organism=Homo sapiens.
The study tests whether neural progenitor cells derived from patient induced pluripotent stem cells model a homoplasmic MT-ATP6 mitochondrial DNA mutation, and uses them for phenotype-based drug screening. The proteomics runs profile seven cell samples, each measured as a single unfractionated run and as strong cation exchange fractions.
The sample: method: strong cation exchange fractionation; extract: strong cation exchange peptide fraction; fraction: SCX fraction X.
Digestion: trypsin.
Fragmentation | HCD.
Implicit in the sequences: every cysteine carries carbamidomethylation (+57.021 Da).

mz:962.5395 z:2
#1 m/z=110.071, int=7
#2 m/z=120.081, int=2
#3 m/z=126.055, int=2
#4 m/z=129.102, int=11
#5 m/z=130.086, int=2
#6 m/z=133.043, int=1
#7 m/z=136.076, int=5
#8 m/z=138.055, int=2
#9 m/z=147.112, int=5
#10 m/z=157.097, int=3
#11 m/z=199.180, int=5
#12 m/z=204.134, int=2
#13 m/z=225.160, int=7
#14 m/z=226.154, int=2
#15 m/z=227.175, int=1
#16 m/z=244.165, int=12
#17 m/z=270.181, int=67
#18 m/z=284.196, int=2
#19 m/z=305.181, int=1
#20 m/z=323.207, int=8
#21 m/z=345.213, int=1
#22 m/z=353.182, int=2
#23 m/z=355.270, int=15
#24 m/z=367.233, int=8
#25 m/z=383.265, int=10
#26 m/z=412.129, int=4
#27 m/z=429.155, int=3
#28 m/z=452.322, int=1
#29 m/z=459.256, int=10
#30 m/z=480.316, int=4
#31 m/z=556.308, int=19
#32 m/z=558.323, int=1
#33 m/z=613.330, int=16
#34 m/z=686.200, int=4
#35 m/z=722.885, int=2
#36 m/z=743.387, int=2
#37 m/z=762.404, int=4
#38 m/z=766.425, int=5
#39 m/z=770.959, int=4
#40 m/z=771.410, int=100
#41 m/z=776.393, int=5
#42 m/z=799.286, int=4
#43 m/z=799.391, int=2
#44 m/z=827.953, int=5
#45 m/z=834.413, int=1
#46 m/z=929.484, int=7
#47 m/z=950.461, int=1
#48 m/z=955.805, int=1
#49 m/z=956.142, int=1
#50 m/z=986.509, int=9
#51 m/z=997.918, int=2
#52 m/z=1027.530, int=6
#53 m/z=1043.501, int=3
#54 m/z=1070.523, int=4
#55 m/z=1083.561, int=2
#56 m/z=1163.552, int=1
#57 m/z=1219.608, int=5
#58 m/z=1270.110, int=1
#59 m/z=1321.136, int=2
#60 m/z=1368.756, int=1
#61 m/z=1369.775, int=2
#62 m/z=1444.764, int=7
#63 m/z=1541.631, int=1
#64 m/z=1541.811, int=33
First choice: VGIIPPKGCLLYGPPGTGK
How sure: confident
Also possible: n/a
Modified residues: only the fixed ones; Elemental formula: C89H146N22O23S; Calculated mass: 1923.0652 Da; Matched intensity: 75%
Peak annotations: 147.112 = y1 +K, 204.134 = y2 +G, 305.181 = y3 +T, 459.256 = y5 +PG, 556.308 = y6 +P, 613.330 = y7 +G, 776.393 = y8 +Y, 1219.608 = y12, 1444.764 = y14 +PK, 722.885 = y14^2, 1541.811 = y15 +P, 771.410 = y15^2, 827.953 = y16^2 +I, 157.097 = b2 +VG, 270.181 = b3 +I, 383.265 = b4 +I, 480.316 = b5 +P, 1368.756 = b13, 130.086 = y1-17, 762.404 = y15-18^2, 129.102 = a2, 355.270 = a4, 452.322 = a5, 199.180 = int. II-28, 226.154 = int. PK, 227.175 = int. II, 284.196 = int. GII, 323.207 = int. PPK, 353.182 = int. PPGT, 133.043 = immonium C(cam), 136.076 = immonium Y